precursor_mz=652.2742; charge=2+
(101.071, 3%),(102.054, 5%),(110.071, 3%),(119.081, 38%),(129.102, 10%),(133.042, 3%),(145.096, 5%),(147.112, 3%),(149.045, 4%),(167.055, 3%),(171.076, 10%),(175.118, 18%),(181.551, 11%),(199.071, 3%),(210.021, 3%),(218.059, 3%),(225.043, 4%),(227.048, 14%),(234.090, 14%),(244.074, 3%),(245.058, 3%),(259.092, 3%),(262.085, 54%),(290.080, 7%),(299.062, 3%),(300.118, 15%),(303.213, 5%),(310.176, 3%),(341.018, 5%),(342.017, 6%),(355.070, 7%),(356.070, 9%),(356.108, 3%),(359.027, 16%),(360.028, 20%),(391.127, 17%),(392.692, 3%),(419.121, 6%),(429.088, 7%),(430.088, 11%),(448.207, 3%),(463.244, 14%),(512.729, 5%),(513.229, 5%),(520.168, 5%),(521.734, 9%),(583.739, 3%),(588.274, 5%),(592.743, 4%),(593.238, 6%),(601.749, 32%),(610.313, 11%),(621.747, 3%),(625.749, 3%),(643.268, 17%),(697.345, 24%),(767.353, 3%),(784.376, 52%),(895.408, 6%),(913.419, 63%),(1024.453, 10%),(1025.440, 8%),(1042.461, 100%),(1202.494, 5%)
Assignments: 175.118 is y1 +R; 303.213 is y2 +K; 463.244 is y3 +C(cam); 610.313 is y4 +F; 697.345 is y5 +S; 784.376 is y6 +S; 392.692 is y6^2; 913.419 is y7 +E; 1042.461 is y8 +E; 521.734 is y8^2; 1202.494 is y9 +C(cam); 601.749 is y9^2; 262.085 is b2 +TC(cam); 391.127 is b3 +E; 520.168 is b4 +E; 767.353 is y6-NH3; 895.408 is y7-H2O; 448.207 is y7-H2O^2; 1024.453 is y8-H2O; 1025.440 is y8-NH3; 512.729 is y8-H2O^2; 592.743 is y9-H2O^2; 593.238 is y9-NH3^2; 244.074 is b2-H2O; 234.090 is a2; 643.268 is p-H2O^2; 259.092 is int(EE); 290.080 is int(C(cam)E); 419.121 is int(C(cam)EE); 102.054 is immonium E; 133.042 is immonium C(cam); 513.229 is y8-H2O^2 M+1
First choice: TC(cam)EESSFC(cam)KR
Match confidence: confident, 99%
Modified residues: carbamidomethylation on C2 and carbamidomethylation on C8 | Explained intensity: 68% | Backbone bonds with an ion: 9 of 9 | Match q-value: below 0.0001 | Neutral mass: 1302.534 Da | Residues the ladder does not order: none

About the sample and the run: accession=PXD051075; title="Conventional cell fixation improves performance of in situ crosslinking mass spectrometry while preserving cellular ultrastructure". The study's record names Escherichia coli and Homo sapiens. Experimental condition: strain: A549; material: cells; treatment: no fixation; dose: 1 mM labeling reagent; time: 30 min labeling; medium: Ham's F-12K with 10% FBS. Proteolysis was carried out with trypsin. The spectra come from Orbitrap Eclipse, and fragmentation was by HCD.